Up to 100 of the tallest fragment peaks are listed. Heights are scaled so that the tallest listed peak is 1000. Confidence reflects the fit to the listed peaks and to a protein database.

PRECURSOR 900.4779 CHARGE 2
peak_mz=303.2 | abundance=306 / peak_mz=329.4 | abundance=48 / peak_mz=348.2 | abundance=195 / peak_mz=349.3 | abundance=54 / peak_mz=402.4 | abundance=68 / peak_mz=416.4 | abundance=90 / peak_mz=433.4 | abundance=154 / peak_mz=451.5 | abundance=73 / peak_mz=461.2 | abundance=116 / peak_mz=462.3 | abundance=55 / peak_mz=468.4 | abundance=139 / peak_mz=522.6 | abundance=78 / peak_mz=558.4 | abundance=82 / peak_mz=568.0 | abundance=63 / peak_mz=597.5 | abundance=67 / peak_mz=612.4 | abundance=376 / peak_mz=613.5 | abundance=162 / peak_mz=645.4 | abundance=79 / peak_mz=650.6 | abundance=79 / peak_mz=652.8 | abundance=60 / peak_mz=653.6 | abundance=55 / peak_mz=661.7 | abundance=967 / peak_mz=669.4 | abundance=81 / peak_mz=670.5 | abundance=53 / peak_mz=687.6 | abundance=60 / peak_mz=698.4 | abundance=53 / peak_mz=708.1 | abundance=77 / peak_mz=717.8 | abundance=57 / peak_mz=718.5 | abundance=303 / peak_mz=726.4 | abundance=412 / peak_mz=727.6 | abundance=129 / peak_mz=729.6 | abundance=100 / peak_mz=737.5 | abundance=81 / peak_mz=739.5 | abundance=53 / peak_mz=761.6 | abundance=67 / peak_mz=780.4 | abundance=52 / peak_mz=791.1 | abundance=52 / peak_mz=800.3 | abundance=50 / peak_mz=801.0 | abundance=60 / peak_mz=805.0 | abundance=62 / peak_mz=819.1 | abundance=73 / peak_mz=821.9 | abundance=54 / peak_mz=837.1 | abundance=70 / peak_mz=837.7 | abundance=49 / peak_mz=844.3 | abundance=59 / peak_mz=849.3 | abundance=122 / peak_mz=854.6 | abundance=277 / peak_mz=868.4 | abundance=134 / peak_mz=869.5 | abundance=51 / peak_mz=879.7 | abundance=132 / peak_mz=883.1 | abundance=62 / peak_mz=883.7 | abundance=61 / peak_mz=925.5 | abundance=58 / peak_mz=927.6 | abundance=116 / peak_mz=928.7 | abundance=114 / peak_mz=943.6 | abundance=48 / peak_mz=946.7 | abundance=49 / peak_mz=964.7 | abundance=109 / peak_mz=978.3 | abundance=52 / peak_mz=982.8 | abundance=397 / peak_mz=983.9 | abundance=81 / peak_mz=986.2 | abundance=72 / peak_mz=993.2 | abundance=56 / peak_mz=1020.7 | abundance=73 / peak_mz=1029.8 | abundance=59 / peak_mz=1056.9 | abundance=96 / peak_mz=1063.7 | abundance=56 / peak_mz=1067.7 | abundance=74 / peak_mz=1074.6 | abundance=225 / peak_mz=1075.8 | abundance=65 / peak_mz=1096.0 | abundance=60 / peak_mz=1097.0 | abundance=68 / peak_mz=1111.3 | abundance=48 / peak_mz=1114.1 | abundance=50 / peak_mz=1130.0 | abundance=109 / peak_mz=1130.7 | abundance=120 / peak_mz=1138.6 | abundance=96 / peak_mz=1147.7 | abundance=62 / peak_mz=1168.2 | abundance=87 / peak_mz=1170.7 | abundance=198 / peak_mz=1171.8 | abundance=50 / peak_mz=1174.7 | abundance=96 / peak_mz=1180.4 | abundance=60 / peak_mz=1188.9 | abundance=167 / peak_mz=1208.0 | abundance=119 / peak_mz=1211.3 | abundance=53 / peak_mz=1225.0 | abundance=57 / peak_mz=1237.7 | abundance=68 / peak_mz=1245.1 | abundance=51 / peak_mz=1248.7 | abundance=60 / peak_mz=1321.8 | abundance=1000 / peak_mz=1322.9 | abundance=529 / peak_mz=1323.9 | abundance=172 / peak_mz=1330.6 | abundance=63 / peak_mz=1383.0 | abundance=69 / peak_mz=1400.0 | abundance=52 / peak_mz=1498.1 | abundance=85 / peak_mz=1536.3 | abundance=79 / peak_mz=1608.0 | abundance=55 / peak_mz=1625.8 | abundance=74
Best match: FMSLPELQQNPLVQR
Chance of being right: 0.99
Also possible: -
Modified residues: none
Theoretical neutral mass: 1798.9400 Da
Organism: Homo sapiens
Peptide ends: one end was not made by the enzyme
Stretches of unproven order: F1-M2, S3-L4, P5-L7, P11-L12
Identified fragments:
303.2 → y2
348.2 → b3-H2O
402.4 → y3
461.2 → b4-H2O
558.4 → b5-H2O
612.4 → y5
613.5 → y5 iso1
661.7 → y11(2+)
726.4 → y6
727.6 → y6 iso1
761.6 → y13(2+)
854.6 → y7
946.7 → b8
982.8 → y8
983.9 → y8 iso1
1074.6 → b9
1075.8 → b9 iso1
1170.7 → b10-H2O
1188.9 → b10
1321.8 → y11
1322.9 → y11 iso1
1498.1 → b13
1608.0 → b14-H2O
1625.8 → b14

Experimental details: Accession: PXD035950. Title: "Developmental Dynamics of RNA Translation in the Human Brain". The analysed material came from Homo sapiens. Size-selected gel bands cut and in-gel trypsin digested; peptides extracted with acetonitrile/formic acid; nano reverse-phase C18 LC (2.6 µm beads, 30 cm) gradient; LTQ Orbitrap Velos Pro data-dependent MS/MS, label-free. Conditions of this sample: material: cerebral cortex; time: prenatal. Peptides were produced with trypsin as the protease. MS/MS on LTQ Orbitrap Velos, fragmentation by CID. MS2 resolution: low (0.5 m/z tolerance).